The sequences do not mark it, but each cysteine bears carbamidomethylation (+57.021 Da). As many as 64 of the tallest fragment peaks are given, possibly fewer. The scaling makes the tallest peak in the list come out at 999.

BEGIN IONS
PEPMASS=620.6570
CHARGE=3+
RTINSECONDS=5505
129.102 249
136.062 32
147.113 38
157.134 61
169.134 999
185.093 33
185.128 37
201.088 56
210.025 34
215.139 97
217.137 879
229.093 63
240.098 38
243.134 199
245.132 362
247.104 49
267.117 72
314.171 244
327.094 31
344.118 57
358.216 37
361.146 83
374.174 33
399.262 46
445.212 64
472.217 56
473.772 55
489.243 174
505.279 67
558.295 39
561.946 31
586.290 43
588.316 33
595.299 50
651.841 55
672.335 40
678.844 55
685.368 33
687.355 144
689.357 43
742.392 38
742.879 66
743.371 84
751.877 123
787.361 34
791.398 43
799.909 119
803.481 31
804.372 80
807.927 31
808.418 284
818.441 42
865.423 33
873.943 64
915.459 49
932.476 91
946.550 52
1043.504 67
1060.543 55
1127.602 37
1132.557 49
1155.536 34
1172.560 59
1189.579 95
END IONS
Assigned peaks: 157.134 is internal AI-CO | 185.128 is internal AI | 201.088 is internal EA | 215.139 is internal LE-CO | 217.137 is a2 | 229.093 is y2-H2O | 243.134 is internal LE | 245.132 is b2 | 247.104 is y2 | 314.171 is internal LEA | 344.118 is y3-NH3 | 358.216 is b3 | 361.146 is y3 | 374.174 is internal MLE | 445.212 is internal MLEA | 472.217 is y4-NH3 | 489.243 is y4 | 558.295 is b5 | 586.290 is y10-H2O++ | 588.316 is y5 | 595.299 is y10++ | 651.841 is y11++ | 672.335 is y6-NH3 | 678.844 is y12-NH3++ | 687.355 is y12++ | 689.357 is y6 | 742.879 is y13-H2O++ | 743.371 is y13-NH3++ | 751.877 is y13++ | 787.361 is y7-NH3 | 799.909 is y14-NH3++ | 808.418 is y14++ | 865.423 is y15-NH3++ | 873.943 is y15++ | 915.459 is y8-NH3 | 932.476 is y8 | 1043.504 is y9-NH3 | 1060.543 is y9 | 1172.560 is y10-NH3 | 1189.579 is y10
Matches:
* LMLEAIEQKDTVKNNN (confidence 99%)
Mods: none
Molecular formula: C78H134N22O28S
Calculated monoisotopic mass: 1858.9459 Da
Bond coverage: 13 of 15
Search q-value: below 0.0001
Protein: Uncharacterized epimerase/dehydratase SAV0553 (SAV0553, Q99W56)

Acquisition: The sample analysed here came from Staphylococcus aureus. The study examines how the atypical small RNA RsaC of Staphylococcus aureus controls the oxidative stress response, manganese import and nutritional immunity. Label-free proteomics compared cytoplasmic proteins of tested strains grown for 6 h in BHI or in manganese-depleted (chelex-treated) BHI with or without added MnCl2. The proteins were cleaved with trypsin.